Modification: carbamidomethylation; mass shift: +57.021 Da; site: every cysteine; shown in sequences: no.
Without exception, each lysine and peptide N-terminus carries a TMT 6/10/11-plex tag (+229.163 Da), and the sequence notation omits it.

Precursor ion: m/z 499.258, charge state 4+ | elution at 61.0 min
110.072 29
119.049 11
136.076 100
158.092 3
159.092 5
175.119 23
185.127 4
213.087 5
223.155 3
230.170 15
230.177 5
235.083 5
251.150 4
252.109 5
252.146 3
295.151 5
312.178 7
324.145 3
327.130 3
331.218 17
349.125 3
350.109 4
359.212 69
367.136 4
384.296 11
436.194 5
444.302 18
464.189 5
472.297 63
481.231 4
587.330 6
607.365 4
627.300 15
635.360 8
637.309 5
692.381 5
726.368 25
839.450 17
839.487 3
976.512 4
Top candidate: ELYGPDNHLVEWHR [confident]
Monoisotopic mass: 1993.0009 Da
Intensity explained: 88%
Backbone bonds with an ion: 10 of 13
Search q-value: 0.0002
Protein: SWI/SNF-related matrix-associated actin-dependent regulator of chromatin subfamily D member 2 (SMARCD2, Q92925)
Residues: 263-276
Stretches of unproven order: P5-N7, E11-W12
Annotated peaks: 110.07 is H immonium, 136.08 is Y immonium, 158.09 is y1-NH3, 159.09 is W immonium, 175.12 is y1, 213.09 is internal-PD, 223.16 is internal-HL-CO, 230.17 is intact tag, 251.15 is internal-HL, 252.11 is internal-NH, 295.15 is y2-NH3, 312.18 is y2, 324.15 is internal-WH, 327.13 is internal-PDN, 331.22 is a1, 359.21 is b1, 367.14 is internal-DNH, 444.30 is a2, 464.19 is internal-PDNH, 472.30 is b2, 481.23 is y3-NH3, 607.37 is a3, 627.30 is y4, 635.36 is b3, 692.38 is b4, 726.37 is y5, 839.45 is y6, 976.51 is y7

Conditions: Derived from Homo sapiens. Recorded for this sample: run type: fraction series; material: cells; fraction: 3. Proteolytic enzyme: trypsin. MS2 spectra: HCD, acquired on Q Exactive HF.